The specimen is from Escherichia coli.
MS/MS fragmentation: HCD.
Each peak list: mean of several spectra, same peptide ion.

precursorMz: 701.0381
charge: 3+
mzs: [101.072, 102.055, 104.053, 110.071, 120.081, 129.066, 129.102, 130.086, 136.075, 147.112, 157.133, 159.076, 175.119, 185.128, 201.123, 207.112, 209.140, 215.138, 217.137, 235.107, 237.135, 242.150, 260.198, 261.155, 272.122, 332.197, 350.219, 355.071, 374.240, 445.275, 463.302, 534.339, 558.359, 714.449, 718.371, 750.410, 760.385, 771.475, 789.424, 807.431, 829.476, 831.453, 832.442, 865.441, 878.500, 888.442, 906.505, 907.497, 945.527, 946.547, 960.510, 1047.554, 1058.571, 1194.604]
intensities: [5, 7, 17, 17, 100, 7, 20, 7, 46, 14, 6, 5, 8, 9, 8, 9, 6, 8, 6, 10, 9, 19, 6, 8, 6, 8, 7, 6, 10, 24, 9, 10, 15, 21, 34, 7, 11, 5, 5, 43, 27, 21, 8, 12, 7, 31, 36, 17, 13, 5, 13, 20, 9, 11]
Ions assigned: 120.081: F immonium, 807.431: b8, 906.505: b9, 129.102: y1-H2O, 104.053: M immonium, 907.497: b9 M+1, 110.071: H immonium, 147.112: y1, 534.339: b5, 235.107: int(FS), 463.302: b4, 207.112: int(FS-CO), 185.128: int(IA), 237.135: b2, 750.410: b7, 350.219: b3, 130.086: y1-NH3, 878.500: a9, 209.140: a2, 272.122: int(DGV), 157.133: int(IA-CO), 260.198: y2, 789.424: b8-H2O
ID: HVLIATDGVFSMDGVIAN(+0.98)LK [very likely]
Modifications: deamidation on N18; Elemental formula: C94H153N23O29S; Intensity explained: 47%; Cleavages seen: 9 of 19; Source protein: 2-amino-3-ketobutyrate coenzyme A ligase (kbl, P0AB77); Protein positions: 175-194; Protein's organism: Escherichia coli